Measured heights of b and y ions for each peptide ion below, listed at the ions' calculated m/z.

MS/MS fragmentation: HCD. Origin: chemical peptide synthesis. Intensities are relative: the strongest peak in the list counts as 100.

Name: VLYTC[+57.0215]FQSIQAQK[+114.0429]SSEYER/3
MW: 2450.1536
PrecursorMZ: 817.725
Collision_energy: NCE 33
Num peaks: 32
175.119 21 y1
213.160 72 b2
304.162 10 y2
376.223 9 b3
467.225 24 y3
477.271 5 b4
506.738 7 y7 2+
570.768 2 y8 2+
596.267 14 y4
606.286 4 y9 2+
637.301 2 b5
670.315 5 y10 2+
683.299 37 y5
726.857 3 y11 2+
770.332 100 y6
834.403 5 y13 2+
907.937 7 y14 2+
912.428 2 b7
987.952 5 y15 2+
999.460 2 b8
1012.469 56 y7
1038.476 5 y16 2+
1112.544 2 b9
1120.008 6 y17 2+
1140.528 43 y8
1176.550 3 y18 2+
1211.565 75 y9
1339.624 72 y10
1452.708 20 y11
1539.740 37 y12
1667.798 11 y13
1814.867 4 y14

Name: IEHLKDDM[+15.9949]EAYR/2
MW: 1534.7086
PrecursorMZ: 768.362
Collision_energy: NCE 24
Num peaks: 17
175.119 6 y1
380.193 32 b3
409.219 4 y3
493.277 32 b4
621.372 8 b5
647.298 100 y10 2+
685.297 11 y5
711.820 15 y11 2+
800.324 11 y6
851.426 8 b7
915.351 21 y7
1043.446 42 y8
1127.504 4 b9
1156.530 19 y9
1198.541 4 b10
1293.589 4 y10
1361.604 2 b11

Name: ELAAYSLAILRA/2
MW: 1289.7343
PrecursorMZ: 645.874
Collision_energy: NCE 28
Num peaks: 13
243.134 40 b2
314.171 60 b3
359.240 40 y3
543.361 40 y5
601.351 40 b11 2+
656.445 20 y6
743.477 80 y7
819.425 60 b8
906.541 100 y8
932.509 100 b9
977.578 80 y9
1045.593 40 b10
1048.615 60 y10

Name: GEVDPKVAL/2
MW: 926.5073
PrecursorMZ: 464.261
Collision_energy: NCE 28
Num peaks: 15
132.102 15 y1
187.071 56 b2
203.139 7 y2
264.181 6 y5 2+
286.140 8 b3
302.207 1 y3
371.229 2 y7 2+
401.167 4 b4
430.302 5 y4
527.355 100 y5
626.314 2 b6
642.382 23 y6
725.383 10 b7
741.451 19 y7
796.420 13 b8

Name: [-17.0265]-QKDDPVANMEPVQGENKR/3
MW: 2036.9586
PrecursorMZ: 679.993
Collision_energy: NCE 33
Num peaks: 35
175.119 14 y1
240.134 10 b2
302.164 2 y5 2+
303.214 3 y2
333.658 2 b6 2+
355.161 13 b3
366.193 4 y6 2+
369.177 1 b7 2+
415.728 2 y7 2+
417.257 8 y3
426.198 3 b8 2+
464.254 37 y8 2+
470.188 40 b4
491.719 3 b9 2+
528.775 2 y9 2+
546.299 3 y4
567.241 5 b5
594.296 3 y10 2+
603.321 42 y5
651.317 3 y11 2+
666.309 28 b6
686.836 9 y12 2+
731.379 58 y6
736.370 2 y13 2+
737.346 15 b7
784.896 8 y14 2+
830.448 17 y7
851.389 23 b8
927.501 100 y8
982.430 7 b9
1056.543 12 y9
1111.472 10 b10
1187.584 4 y10
1301.627 2 y11
1372.664 3 y12

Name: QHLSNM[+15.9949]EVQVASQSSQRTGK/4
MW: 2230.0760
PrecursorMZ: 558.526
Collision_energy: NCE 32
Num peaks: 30
147.113 11 y1
204.134 4 y2
266.125 7 b2
305.182 6 y3
364.163 21 b6 2+
379.209 7 b3
428.685 26 b7 2+
446.236 3 y8 2+
459.248 3 y13 3+
461.283 3 y4
466.241 2 b4
478.219 5 b8 2+
489.752 32 y9 2+
525.270 64 y10 2+
542.248 3 b9 2+
574.805 64 y11 2+
580.284 21 b5
589.342 6 y5
638.834 100 y12 2+
676.374 14 y6
688.368 31 y13 2+
727.319 18 b6
752.889 11 y14 2+
763.406 33 y7
856.362 27 b7
891.464 10 y8
955.430 7 b8
978.496 21 y9
1049.533 26 y10
1148.602 3 y11

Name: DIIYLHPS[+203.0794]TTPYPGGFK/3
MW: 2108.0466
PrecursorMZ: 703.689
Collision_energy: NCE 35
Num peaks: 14
147.113 7 y1
229.118 32 b2
294.181 6 y2
342.202 53 b3
351.203 6 y3
408.224 5 y4
505.277 100 y5
618.350 9 b5
629.304 2 y10 2+
668.340 5 y6
755.409 13 b6
765.393 33 y7
866.441 5 y8
967.488 5 y9

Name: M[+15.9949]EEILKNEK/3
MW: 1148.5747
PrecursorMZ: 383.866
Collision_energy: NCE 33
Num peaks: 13
147.113 85 y1
259.650 11 y4 2+
276.155 23 y2
277.085 10 b2
316.192 22 y5 2+
372.734 13 y6 2+
390.198 100 y3
406.128 17 b3
437.256 4 y7 2+
518.293 62 y4
519.212 4 b4
631.377 43 y5
744.461 6 y6

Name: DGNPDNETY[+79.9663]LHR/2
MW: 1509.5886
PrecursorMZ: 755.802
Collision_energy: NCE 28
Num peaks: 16
173.056 3 b2
175.119 7 y1
287.099 8 b3
312.178 6 y2
425.262 5 y3
499.178 1 b5
506.716 3 y7 2+
612.756 100 y9 2+
668.292 7 y4
669.777 6 y10 2+
698.288 6 y11 2+
769.339 18 y5
898.382 6 y6
1012.425 16 y7
1127.452 7 y8
1224.505 20 y9

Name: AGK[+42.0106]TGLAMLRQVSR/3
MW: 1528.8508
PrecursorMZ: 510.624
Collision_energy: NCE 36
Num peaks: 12
129.066 3 b2
175.119 7 y1
262.151 2 y2
299.171 15 b3
445.255 3 y7 2+
480.774 8 y8 2+
489.278 3 y4
537.316 6 y9 2+
565.827 51 y10 2+
616.351 100 y11 2+
701.403 12 y12 2+
729.914 15 y13 2+

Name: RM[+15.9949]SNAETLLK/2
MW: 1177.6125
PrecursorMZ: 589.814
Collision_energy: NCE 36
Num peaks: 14
147.113 100 y1
260.197 80 y2
288.632 5 b5 2+
353.153 8 b6 2+
373.281 13 y3
403.677 21 b7 2+
474.329 17 y4
505.219 11 b4
576.256 23 b5
705.298 52 b6
806.346 90 b7
919.430 67 b8
1022.519 1 y9
1032.514 15 b9

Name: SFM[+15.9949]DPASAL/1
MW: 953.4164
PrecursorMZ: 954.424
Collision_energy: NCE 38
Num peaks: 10
132.102 26 y1
203.139 37 y2
235.108 100 b2
290.171 29 y3
382.143 81 b3
458.261 88 y5
497.170 72 b4
594.223 9 b5
665.260 12 b6
752.292 7 b7

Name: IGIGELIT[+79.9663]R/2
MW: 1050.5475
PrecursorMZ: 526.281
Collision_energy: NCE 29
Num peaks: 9
171.113 36 b2
175.119 16 y1
284.197 8 b3
441.228 11 y7 2+
470.261 12 b5
582.301 14 y4
768.365 100 y6
881.449 12 y7
938.471 57 y8

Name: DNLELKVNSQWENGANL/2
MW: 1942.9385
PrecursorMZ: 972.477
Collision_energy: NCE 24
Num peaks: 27
132.102 4 y1
230.077 50 b2
246.145 95 y2
317.182 20 y3
343.161 36 b3
374.203 18 y4
472.204 79 b4
488.246 39 y5
585.288 54 b5
617.289 37 y6
713.383 12 b6
728.857 11 b12 2+
785.878 13 b13 2+
803.368 52 y7
812.451 67 b7
814.389 100 b14 2+
849.908 33 b15 2+
906.929 30 b16 2+
926.494 47 b8
931.427 11 y8
1013.526 21 b9
1018.459 11 y9
1132.502 10 y10
1141.585 35 b10
1327.664 25 b11
1359.665 15 y12
1456.707 14 b12